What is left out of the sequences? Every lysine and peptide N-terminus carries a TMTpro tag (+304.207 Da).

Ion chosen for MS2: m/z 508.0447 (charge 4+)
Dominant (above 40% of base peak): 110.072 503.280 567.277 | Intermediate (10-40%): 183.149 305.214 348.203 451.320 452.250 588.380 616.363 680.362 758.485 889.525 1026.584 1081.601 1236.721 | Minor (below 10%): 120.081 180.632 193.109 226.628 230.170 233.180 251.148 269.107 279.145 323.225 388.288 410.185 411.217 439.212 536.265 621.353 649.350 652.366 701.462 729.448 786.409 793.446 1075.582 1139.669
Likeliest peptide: M[+15.9949]DLLPLHMGLHK 99%
Chemical formula: C79[13C]14H155N19[15N]4O22S2; Cleavages seen: 11 of 11; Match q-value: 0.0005; Source protein: Protein-glutamine gamma-glutamyltransferase 2 (TGM2, P21980); Taxon: Homo sapiens; Order taken from the database: none
Peak annotations: y1 451.32 | y2 588.38 | y3 701.46 | y4 758.49 | y5 889.53 | y6 1026.58 | y7 1139.67 | y8 1236.72 | b1 452.25 | b2 567.28 | b3 680.36 | b4 793.45 | b2-64 503.28 | b3-64 616.36 | b4-64 729.45 | a3 652.37 | HM internal 269.11 | PLH internal 348.20 | LHMG internal 439.21 | PLHMG internal 536.27 | PLHMGL internal 649.35 | immonium H 110.07 | whole tag 305.21

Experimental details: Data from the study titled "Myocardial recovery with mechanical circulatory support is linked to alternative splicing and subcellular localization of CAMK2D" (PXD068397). The origin of the sample is Homo sapiens. Protein digestion was performed with trypsin. The measurements were made on Q Exactive HF-X. These are deconvoluted peaks, so an ion of higher charge, the precursor included, can appear at its 1+ m/z.